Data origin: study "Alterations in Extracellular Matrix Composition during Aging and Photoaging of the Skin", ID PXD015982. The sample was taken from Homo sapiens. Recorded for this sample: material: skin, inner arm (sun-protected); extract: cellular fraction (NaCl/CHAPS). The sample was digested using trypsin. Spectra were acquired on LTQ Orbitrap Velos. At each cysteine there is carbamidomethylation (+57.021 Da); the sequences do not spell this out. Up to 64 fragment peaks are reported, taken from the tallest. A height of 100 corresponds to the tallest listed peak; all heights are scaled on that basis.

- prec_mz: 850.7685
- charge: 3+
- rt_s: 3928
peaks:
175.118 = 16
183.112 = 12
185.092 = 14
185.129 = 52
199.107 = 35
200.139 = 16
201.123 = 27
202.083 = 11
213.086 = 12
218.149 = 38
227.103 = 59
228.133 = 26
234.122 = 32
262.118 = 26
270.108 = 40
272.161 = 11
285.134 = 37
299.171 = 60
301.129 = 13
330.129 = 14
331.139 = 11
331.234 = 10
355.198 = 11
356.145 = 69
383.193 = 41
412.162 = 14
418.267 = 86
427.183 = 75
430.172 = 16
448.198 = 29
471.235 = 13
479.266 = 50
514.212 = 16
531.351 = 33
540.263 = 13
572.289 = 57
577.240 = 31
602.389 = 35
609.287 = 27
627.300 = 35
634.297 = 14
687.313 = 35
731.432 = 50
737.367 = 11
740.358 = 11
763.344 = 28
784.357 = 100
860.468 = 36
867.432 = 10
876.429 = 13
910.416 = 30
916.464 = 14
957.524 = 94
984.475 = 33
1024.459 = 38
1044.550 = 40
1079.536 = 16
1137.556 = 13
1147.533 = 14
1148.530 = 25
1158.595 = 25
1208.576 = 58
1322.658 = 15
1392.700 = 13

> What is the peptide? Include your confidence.
ALNFSVFHYEIANSPEEAISLAK, 0.99

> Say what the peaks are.
| m/z | ion |
|---|---|
| 185.129 | b2 |
| 200.139 | y2-H2O |
| 201.123 | y2-NH3 |
| 218.149 | y2 |
| 272.161 | int(AIS) |
| 299.171 | b3 |
| 330.129 | int(EEA) |
| 331.234 | y3 |
| 356.145 | int(PEE) |
| 412.162 | int(HYE-H2O) |
| 418.267 | y4 |
| 427.183 | int(PEEA) |
| 430.172 | int(HYE) |
| 448.198 | int(FHY) |
| 471.235 | int(SVFH) |
| 479.266 | y9^2 |
| 531.351 | y5 |
| 540.263 | b9^2 |
| 577.240 | int(FHYE) |
| 602.389 | y6 |
| 627.300 | int(PEEAIS) |
| 731.432 | y7 |
| 860.468 | y8 |
| 916.464 | b8 |
| 957.524 | y9 |
| 1044.550 | y10 |
| 1079.536 | b9 |
| 1158.595 | y11 |
| 1208.576 | b10 |
| 1392.700 | b12 |

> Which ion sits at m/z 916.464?
The signal at m/z 916.464 corresponds to b8, namely the first 8 residues (ALNFSVFH), charge 1+.

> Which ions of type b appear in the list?
b2, b3, b8, b9, b10 and b12.

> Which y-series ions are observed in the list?
y2, y3, y4, y5, y6, y7, y8, y9, y10 and y11.